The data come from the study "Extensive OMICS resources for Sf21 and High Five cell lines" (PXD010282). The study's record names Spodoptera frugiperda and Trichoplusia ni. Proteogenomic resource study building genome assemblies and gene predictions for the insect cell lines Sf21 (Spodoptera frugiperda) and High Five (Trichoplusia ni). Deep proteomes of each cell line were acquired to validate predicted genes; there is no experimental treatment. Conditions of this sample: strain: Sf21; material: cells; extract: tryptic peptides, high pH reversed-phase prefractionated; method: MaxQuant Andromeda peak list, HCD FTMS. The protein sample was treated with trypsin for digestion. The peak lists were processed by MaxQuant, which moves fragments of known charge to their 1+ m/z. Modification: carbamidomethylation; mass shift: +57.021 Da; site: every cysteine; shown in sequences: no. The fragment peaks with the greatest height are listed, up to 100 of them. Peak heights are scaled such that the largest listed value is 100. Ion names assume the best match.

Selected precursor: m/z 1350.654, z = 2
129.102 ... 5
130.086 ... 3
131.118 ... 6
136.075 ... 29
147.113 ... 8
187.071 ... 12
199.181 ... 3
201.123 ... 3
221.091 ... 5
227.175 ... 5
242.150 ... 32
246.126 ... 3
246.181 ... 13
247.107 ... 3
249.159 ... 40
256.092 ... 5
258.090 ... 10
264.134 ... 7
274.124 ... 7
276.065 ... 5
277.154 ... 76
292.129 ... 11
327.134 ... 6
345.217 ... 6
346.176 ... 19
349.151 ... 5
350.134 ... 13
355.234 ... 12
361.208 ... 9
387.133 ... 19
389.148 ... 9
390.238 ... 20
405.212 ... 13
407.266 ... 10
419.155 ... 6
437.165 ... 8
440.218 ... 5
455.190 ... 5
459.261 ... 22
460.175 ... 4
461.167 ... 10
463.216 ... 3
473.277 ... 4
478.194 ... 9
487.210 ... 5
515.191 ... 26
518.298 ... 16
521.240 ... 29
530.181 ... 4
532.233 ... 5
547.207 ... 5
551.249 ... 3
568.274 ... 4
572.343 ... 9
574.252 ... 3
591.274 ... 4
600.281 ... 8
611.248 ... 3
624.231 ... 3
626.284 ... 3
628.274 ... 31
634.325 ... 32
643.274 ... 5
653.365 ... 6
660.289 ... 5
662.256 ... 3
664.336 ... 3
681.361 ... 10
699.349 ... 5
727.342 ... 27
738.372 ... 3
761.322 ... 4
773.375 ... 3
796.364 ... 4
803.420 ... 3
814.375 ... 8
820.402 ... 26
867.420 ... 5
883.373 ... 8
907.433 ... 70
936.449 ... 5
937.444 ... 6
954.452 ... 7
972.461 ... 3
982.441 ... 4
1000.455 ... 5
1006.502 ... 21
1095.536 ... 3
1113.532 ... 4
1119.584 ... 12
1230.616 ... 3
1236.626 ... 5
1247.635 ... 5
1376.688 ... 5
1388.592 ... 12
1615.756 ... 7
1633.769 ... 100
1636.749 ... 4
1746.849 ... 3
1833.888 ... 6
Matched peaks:
147.113 y1
246.181 y2
361.208 y3
521.240 y4
634.325 y5
820.402 y6
907.433 y7
1006.502 y8
1119.584 y9
1247.635 y10
1376.688 y11
1633.769 y13
1746.849 y14
1833.888 y15
277.154 b2
390.238 b3
518.298 b4
681.361 b5
867.420 b7
954.452 b8
129.102 y1-H2O
130.086 y1-NH3
1230.616 y10-NH3
1615.756 y13-H2O
664.336 b5-NH3
936.449 b8-H2O
249.159 a2
653.365 a5
187.071 int(GE)
199.181 int(LL-CO)
201.123 int(SI)
221.091 int(YG)
227.175 int(LL)
242.150 int(LQ)
246.126 int(LC-CO)
258.090 int(PC)
264.134 int(QY-CO)
274.124 int(LC)
276.065 int(CD)
292.129 int(QY)
349.151 int(QYG)
350.134 int(YGE)
355.234 int(LLQ)
387.133 int(PCE)
389.148 int(LCD)
405.212 int(LQY)
437.165 int(YGES)
478.194 int(QYGE)
515.191 int(PCEQ)
628.274 int(PCEQL)
727.342 int(PCEQLV)
136.075 Y immonium
Leading candidate: YLLQYGESIPCEQLVSWLCDVK (99%)
Mods: only the fixed ones; Formula: C122H186N28O37S2; Monoisotopic mass: 2699.2975 Da; Backbone bonds with an ion: 18 of 21; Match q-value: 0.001; Observed mass: 2699.293 Da; Stretches of unproven order: Y1-L2, G6-E7, P10-C11